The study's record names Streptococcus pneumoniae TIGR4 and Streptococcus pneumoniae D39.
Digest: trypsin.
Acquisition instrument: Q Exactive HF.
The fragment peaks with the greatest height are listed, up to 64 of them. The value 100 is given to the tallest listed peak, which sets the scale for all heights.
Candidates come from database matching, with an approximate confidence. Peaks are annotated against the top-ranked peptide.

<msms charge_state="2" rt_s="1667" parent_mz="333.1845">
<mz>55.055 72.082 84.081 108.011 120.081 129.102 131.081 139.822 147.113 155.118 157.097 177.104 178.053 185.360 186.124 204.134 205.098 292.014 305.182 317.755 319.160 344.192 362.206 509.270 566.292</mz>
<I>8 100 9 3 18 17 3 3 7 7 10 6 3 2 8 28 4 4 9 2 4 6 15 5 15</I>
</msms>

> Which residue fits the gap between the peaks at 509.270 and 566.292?
Difference 57.022, in line with glycine (G) (residue mass 57.021).

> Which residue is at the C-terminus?
Lysine, written K.

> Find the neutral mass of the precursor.
The neutral mass is 664.354 Da, from (m/z − 1.00728) × 2.

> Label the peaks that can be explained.
y1 +K 147.113 | y2 +G 204.134 | y3 +T 305.182 | y4 +G 362.206 | y5 +F 509.270 | y6 +G 566.292 | b2 +VG 157.097 | y2-H2O 186.124 | y4-H2O 344.192 | a2 129.102 | int. GF 205.098 | imm. V 72.082 | imm. K-NH3 84.081 | imm. F 120.081

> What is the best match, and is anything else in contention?
VGFGTGK, probability 99%

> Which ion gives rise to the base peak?
Assignment for m/z 72.082: imm. V, i.e. the immonium ion of valine.